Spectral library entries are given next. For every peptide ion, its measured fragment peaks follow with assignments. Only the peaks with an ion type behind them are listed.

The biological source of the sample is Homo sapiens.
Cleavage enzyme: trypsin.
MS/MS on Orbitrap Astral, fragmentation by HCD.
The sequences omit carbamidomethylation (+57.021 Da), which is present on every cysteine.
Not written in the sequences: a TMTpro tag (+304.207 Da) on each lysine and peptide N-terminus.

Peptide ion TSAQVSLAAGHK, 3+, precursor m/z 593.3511
110.071 = 58 = imm(H)
167.093 = 8 = int GH-CO
195.087 = 7 = int GH
294.694 = 36 = y2^2
305.213 = 21 = tag ion
323.204 = 33 = y3^2
358.720 = 22 = y4^2
394.240 = 11 = y5^2
406.261 = 17 = b1
451.322 = 74 = y1
546.319 = 7 = b3-H2O
564.329 = 22 = b3
588.381 = 26 = y2
645.398 = 55 = y3
692.390 = 100 = b4
716.441 = 26 = y4
787.476 = 55 = y5
791.458 = 16 = b5
860.482 = 30 = b6-H2O
878.492 = 34 = b6
973.563 = 11 = b7-H2O
987.600 = 11 = y7
1062.608 = 7 = b8
1133.647 = 19 = b9
Match confidence: 99%

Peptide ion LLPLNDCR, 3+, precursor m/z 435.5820
112.086 = 4 = imm(R-NH3)
158.093 = 4 = y1-NH3
175.119 = 6 = y1
183.149 = 30 = int LP-CO
211.144 = 5 = int LP
305.215 = 20 = tag ion
317.138 = 5 = y2-H2O
318.123 = 6 = y2-NH3
335.148 = 56 = y2
387.683 = 8 = y6^2
390.108 = 3 = int NDC
390.302 = 28 = a1
418.298 = 100 = b1
433.147 = 7 = y3-NH3
440.211 = 3 = int PLND
450.177 = 8 = y3
503.189 = 2 = int LNDC
503.386 = 15 = a2
531.381 = 87 = b2
547.190 = 12 = y4-NH3
564.218 = 50 = y4
660.274 = 6 = y5-NH3
677.305 = 26 = y5
741.529 = 3 = b4
757.325 = 2 = y6-NH3
774.354 = 24 = y6
Match confidence: 99%

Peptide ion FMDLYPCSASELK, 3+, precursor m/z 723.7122
120.080 = 47 = imm(F)
136.076 = 64 = imm(Y)
451.319 = 100 = y1
452.281 = 32 = b1
564.403 = 33 = y2
589.318 = 13 = y8-H2O^2
698.348 = 93 = b3
811.429 = 78 = b4
946.501 = 19 = a5
974.496 = 96 = b5
Match confidence: 99%

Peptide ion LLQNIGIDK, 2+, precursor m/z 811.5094
305.214 = 65 = tag ion
390.305 = 33 = a1
413.214 = 10 = int QNIG
418.297 = 100 = b1
451.318 = 65 = y1
531.380 = 54 = b2
566.346 = 10 = y2
659.446 = 40 = b3
736.450 = 11 = y4
886.565 = 22 = b5
943.586 = 15 = b6
1091.631 = 10 = y7
1204.723 = 13 = y8
Match confidence: 99%

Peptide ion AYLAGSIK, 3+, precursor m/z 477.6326
136.076 = 16 = imm(Y)
173.128 = 10 = int SI-CO
183.112 = 4 = int SI-H2O
201.122 = 4 = int SI
282.703 = 6 = y2^2
305.214 = 14 = tag ion
376.252 = 36 = b1
451.320 = 100 = y1
511.322 = 17 = a2
539.313 = 87 = b2
564.403 = 16 = y2
624.399 = 24 = a3
651.436 = 15 = y3
652.401 = 64 = b3
708.456 = 13 = y4
723.432 = 8 = b4
780.457 = 21 = b5
849.478 = 26 = b6-H2O
867.488 = 14 = b6
Match confidence: 99%